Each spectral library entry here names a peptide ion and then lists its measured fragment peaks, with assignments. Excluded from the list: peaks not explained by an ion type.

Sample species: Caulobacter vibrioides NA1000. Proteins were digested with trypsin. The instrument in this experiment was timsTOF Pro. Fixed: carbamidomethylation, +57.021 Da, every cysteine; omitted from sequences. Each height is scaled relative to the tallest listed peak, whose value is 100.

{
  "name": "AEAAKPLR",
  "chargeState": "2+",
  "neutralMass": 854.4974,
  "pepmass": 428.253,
  "mzs": [254.11,272.12,288.20,368.23,385.25,496.33,513.35,584.39,655.42,766.45,784.47],
  "intensities": [5,5,5,7,71,3,36,55,100,14,18],
  "assignment": ["b3-H2O","b3","y2","y3-NH3","y3","y4-NH3","y4","y5","y6","y7-H2O","y7"]
}
Reliability: 99%

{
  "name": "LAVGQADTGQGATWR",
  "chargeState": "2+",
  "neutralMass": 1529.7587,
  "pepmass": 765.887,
  "mzs": [361.20,462.24,469.27,540.31,590.31,624.29,655.34,673.82,674.32,718.36,738.39,775.38,991.45,1062.50,1190.57,1230.54,1247.58,1530.76],
  "intensities": [7,8,5,6,10,8,4,5,6,8,4,18,12,9,5,4,11,100],
  "assignment": ["y2","y3","b5","b6","y5","y12(2+)","b7","y13(2+)","y13(2+) isotope","y6","b8-H2O","y7","y9","y10","y11","y12-NH3","y12","prec"]
}
Reliability: 99%

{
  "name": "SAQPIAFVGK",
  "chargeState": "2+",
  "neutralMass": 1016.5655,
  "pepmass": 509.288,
  "mzs": [303.20,366.23,429.25,450.27,521.31,528.32,585.34,731.45,842.47,859.51],
  "intensities": [11,9,13,21,23,9,6,100,15,5],
  "assignment": ["y3","y7(2+)","internal PIAF","y4","y5","internal PIAFV","internal PIAFVG","y7","y8-NH3","y8"]
}
Reliability: 99%

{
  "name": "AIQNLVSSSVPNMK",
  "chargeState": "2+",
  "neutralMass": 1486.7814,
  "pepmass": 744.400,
  "mzs": [356.19,361.17,410.20,427.23,472.22,489.25,512.32,523.29,540.31,588.31,622.36,652.33,675.34,700.36,762.37,795.43,849.41,948.48,1061.57,1175.61,1286.65,1303.66],
  "intensities": [8,8,16,16,9,100,10,13,51,22,13,14,20,8,12,6,87,62,15,21,23,18],
  "assignment": ["internal IQN","internal VSSS","b4-NH3","b4","y4-NH3","y4","a5","b5-NH3","b5","y5","b6-NH3","y12(2+)","y6","y13-NH3(2+)","y7","b8-H2O","y8","y9","y10","y11","y12-NH3","y12"]
}
Reliability: 99%

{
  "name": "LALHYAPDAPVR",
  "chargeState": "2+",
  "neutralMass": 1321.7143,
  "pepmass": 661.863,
  "mzs": [435.27,569.81,605.31,654.36,669.37,725.40,888.46,1025.51,1322.72],
  "intensities": [3,2,2,14,6,12,15,25,100],
  "assignment": ["b4","y10(2+)","y11(2+)","y6","b6","y7","y8","y9","prec"]
}
Reliability: 99%